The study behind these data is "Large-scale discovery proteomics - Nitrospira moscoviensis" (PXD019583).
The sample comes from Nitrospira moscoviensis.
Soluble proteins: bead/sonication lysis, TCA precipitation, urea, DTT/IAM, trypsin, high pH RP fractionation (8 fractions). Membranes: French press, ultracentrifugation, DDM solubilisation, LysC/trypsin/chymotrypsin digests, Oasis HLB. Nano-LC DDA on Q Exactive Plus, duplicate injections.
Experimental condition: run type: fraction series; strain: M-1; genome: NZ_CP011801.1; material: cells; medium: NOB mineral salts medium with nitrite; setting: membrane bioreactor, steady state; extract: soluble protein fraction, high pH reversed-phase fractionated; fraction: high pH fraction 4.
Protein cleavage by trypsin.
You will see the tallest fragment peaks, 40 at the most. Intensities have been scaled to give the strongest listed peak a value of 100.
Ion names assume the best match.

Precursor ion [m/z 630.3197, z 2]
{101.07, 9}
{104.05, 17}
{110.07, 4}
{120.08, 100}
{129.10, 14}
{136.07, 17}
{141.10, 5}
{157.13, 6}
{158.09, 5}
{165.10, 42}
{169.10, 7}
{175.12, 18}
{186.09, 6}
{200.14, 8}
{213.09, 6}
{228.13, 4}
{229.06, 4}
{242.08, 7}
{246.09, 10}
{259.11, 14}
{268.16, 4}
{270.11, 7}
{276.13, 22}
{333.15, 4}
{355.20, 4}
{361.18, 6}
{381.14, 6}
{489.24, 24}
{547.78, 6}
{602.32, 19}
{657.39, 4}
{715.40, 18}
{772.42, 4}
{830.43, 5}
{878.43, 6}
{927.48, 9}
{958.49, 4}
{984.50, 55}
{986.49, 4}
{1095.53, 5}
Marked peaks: 175.12 y1, 361.18 y3, 489.24 y5, 602.32 y6, 715.40 y7, 830.43 y8, 927.48 y9, 984.50 y10, 276.13 b2, 333.15 b3, 158.09 y1-17, 1095.53 y11-17, 547.78 y11-18^2, 259.11 b2-17, 186.09 int(QG), 213.09 int(PD), 270.11 int(GPD), 101.07 Q immonium, 120.08 F immonium
Leading candidate: FQGPDLLGAGER
Certainty: confident, 99%
Precursor error: -4.6 ppm
Backbone bonds with an ion: 8 of 11
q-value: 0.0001
Species: Nitrospira moscoviensis